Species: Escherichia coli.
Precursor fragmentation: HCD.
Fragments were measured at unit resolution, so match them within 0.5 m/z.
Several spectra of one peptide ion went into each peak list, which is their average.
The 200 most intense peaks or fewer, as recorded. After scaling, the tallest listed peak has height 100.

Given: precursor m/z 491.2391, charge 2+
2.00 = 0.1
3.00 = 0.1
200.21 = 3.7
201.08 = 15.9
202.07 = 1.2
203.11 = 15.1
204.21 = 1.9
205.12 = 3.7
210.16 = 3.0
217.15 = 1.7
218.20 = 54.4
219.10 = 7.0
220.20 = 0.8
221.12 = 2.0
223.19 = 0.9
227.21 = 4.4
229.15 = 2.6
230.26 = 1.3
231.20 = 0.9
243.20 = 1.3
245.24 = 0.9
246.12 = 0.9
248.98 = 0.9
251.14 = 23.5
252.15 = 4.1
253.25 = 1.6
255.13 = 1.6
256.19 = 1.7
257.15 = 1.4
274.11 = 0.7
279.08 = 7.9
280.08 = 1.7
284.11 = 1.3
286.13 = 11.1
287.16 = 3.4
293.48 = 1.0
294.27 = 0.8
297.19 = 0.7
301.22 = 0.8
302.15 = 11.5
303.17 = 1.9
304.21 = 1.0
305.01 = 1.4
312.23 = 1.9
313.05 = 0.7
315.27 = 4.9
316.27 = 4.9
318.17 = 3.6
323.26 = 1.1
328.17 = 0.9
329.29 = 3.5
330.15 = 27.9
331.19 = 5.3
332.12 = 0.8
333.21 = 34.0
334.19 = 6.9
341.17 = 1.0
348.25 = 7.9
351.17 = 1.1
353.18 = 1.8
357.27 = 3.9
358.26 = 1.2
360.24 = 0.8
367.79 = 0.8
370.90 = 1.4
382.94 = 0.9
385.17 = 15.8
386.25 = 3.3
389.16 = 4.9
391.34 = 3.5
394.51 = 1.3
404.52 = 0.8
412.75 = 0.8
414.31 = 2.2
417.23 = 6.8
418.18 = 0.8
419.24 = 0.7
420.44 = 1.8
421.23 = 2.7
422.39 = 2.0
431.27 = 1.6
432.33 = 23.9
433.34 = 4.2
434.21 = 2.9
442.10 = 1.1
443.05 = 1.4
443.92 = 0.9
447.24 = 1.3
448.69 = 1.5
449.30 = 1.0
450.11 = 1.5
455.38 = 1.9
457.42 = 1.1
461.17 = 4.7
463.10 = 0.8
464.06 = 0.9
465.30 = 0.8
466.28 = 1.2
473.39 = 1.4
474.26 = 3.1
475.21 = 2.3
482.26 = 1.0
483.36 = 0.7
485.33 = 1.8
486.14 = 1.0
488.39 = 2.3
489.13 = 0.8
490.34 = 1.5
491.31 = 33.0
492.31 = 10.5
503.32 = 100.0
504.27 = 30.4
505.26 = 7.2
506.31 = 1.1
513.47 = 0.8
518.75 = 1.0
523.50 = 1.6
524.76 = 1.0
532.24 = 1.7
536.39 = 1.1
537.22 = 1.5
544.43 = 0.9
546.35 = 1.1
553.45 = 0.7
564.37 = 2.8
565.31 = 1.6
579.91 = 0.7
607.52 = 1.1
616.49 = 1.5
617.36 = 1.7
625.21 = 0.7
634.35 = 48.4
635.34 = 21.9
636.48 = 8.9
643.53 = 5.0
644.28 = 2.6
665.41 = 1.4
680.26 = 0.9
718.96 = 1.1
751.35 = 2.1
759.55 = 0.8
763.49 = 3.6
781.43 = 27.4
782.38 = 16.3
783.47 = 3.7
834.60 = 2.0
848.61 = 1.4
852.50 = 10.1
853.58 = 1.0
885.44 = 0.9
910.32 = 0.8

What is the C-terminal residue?
K = lysine.

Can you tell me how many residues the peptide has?
It has 9 residues.

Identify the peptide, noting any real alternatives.
#1 EAFMAVDAK, 99%

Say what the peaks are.
  200.21 y2-H2O
  201.08 b2
  218.20 y2
  315.27 y3-H2O
  330.15 b3-H2O
  333.21 y3
  348.25 b3
  391.34 y7++
  414.31 y4-H2O
  432.33 y4
  433.34 y4 M+1
  461.17 b4-H2O
  503.32 y5
  504.27 y5 M+1
  634.35 y6
  635.34 y6 M+1
  763.49 y7-H2O
  781.43 y7
  782.38 y7 M+1
  852.50 y8
  853.58 y8 M+1

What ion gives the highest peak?
Assignment for m/z 503.32: y5, i.e. the last 5 residues (AVDAK), charge 1+.

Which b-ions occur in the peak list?
b2 and b3.

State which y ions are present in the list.
y2, y3, y4, y5, y6, y7 and y8.

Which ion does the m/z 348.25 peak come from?
m/z 348.25, ion b3, the first 3 residues (EAF), charge 1+.